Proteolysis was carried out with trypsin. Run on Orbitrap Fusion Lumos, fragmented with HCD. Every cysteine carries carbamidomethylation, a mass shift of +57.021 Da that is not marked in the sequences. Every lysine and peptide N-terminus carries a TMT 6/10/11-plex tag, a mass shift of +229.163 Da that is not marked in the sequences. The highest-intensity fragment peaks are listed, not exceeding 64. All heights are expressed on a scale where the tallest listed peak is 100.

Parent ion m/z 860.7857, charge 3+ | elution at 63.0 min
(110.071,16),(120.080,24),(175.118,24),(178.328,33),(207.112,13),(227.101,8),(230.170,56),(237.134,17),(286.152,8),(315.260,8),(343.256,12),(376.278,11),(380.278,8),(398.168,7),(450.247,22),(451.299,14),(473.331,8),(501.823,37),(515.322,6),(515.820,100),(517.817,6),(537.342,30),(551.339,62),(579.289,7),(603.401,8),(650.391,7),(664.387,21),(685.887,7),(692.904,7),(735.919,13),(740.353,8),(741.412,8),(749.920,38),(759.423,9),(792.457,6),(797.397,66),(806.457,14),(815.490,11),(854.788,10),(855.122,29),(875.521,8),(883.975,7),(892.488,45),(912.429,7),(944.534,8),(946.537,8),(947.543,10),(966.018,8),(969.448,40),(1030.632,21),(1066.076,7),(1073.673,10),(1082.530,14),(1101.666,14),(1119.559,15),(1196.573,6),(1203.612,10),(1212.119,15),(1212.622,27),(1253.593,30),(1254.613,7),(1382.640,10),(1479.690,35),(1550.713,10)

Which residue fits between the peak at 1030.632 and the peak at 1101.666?
Peak-to-peak difference 71.034; matches alanine (A), residue mass 71.037.

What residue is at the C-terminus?
The residue is arginine (R).

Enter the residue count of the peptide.
It has 19 residues.

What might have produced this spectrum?
1. LSKNEAPEGNLGDFAEFQR - 99%

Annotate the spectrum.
{"y1": 175.12, "y3": 450.25, "y4": 579.29, "y6": 797.40, "y7": 912.43, "y8": 969.45, "y9": 1082.53, "y10": 1196.57, "y11": 1253.59, "y12": 1382.64, "y13": 1479.69, "y13++": 740.35, "y14": 1550.71, "y18++": 1119.56, "b1": 343.26, "b4++": 451.30, "b5": 1030.63, "b5++": 515.82, "b6": 1101.67, "b6++": 551.34, "b8++": 664.39, "b9++": 692.90, "b10++": 749.92, "b11++": 806.46, "b13++": 892.49, "b14++": 966.02, "b18++": 1203.61, "y2-NH3": 286.15, "b10-NH3++": 741.41, "b13-NH3++": 883.98, "a1": 315.26, "a6": 1073.67, "precursor-H2O+++": 854.79, "precursor-NH3+++": 855.12, "internal PE": 227.10, "internal PEGN": 398.17, "F immonium": 120.08, "whole tag": 230.17}

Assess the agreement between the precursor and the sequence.
Calculated m/z: 860.7868; error: -1.3 ppm.